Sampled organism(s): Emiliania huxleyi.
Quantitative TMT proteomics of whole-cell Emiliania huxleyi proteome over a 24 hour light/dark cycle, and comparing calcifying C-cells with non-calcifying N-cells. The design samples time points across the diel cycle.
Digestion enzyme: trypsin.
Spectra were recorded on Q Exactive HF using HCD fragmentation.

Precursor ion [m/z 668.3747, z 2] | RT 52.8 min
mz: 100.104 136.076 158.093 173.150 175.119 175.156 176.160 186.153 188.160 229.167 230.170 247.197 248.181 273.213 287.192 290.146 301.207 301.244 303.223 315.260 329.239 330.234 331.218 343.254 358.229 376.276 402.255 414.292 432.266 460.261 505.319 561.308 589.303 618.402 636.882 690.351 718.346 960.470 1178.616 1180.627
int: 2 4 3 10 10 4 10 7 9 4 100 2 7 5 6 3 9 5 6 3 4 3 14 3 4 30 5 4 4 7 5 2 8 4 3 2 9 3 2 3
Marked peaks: 376.276 -> y1 +K(tmt) | 505.319 -> y2 +E | 618.402 -> y3 +L | 331.218 -> b1 +(tmt)-T | 460.261 -> b2 +E | 589.303 -> b3 +E | 718.346 -> b4 +E | 960.470 -> b6 +LE | 303.223 -> a1 | 432.266 -> a2 | 561.308 -> a3 | 690.351 -> a4 | 230.170 -> tag ion
Interpretation: (tmt)-TEEELEK(tmt)
Certainty: firm, 99%
Could also be: none in contention
Chemical formula: C52[13C]8H100N10[15N]2O21
Intensity explained: 59%
Cleavages seen: 6 of 6
Observed mass: 1334.735 Da
Order not shown by the fragments: none